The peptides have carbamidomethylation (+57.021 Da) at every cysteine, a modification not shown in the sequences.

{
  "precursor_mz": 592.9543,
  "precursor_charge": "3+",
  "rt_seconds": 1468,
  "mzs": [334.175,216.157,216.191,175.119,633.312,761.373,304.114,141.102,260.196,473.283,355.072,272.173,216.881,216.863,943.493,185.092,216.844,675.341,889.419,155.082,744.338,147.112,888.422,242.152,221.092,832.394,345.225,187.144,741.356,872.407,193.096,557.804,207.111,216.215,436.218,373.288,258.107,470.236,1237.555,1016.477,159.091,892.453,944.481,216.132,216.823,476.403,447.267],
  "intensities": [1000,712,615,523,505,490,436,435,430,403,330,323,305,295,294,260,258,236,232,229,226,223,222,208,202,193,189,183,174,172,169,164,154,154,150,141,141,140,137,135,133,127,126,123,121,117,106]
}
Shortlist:
* DPTRPSSFQQCQGLR 0.99
Mass error: +2.1 ppm | Share of listed intensity explained: 27% | Source protein: Phosphoribosylformylglycinamidine synthase (PFAS, F1N4K1) | Species: Bos taurus | Order not shown by the fragments: D1-R4, P5-S7, G13-L14
Labelled peaks: 175.119 -> y1+, 185.092 -> a2+, 345.225 -> y3+, 470.236 -> b4+, 473.283 -> y4+, 633.312 -> y5+, 741.356 -> b7+, 761.373 -> y6+, 872.407 -> y7-NH3+, 888.422 -> b8+, 889.419 -> b8+ isotope, 1016.477 -> b9+

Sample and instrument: Sample organism: Bos taurus. Recorded for this sample: material: anterior pituitary; treatment: high plane of nutrition; time: 21 weeks of age. The digesting enzyme was trypsin. The instrument was Q Exactive HF, and the fragmentation method was HCD.